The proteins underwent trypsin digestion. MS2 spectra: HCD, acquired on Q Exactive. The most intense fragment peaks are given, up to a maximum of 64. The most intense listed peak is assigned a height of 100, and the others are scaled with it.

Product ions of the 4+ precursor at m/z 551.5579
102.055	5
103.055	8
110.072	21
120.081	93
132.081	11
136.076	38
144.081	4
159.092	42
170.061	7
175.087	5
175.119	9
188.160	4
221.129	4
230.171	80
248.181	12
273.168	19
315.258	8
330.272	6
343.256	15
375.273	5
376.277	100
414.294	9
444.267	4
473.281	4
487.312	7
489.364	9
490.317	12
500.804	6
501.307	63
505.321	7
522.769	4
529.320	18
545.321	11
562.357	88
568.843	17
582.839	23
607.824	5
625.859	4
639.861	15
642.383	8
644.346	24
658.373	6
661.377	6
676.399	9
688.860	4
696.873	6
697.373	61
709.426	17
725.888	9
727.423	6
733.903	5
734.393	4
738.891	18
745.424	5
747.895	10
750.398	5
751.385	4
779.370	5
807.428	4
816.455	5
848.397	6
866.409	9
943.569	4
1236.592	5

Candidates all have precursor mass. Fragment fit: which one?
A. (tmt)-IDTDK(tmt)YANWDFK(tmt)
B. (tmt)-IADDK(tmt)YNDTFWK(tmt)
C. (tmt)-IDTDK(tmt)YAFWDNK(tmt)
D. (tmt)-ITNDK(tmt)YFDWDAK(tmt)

B
Tally of matched b and y ions: 2 for A, 12 for B, 3 for C and 2 for D.

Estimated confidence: near certain
Labelled peaks:
120.081,imm(F)
136.076,imm(Y)
159.092,imm(W)
230.171,intact tag
273.168,y(2)-17^2
315.258,a(1)
343.256,b(1)
376.277,y(1)
414.294,b(2)
501.307,b(5)^2
529.320,b(3)
562.357,y(2)
582.839,b(6)^2
639.861,b(7)^2
644.346,b(4)
688.860,b(8)-17^2
697.373,b(8)^2
709.426,y(3)
738.891,b(9)-18^2
747.895,b(9)^2
750.398,DK(tmt)YN internal
751.385,DDK(tmt)Y internal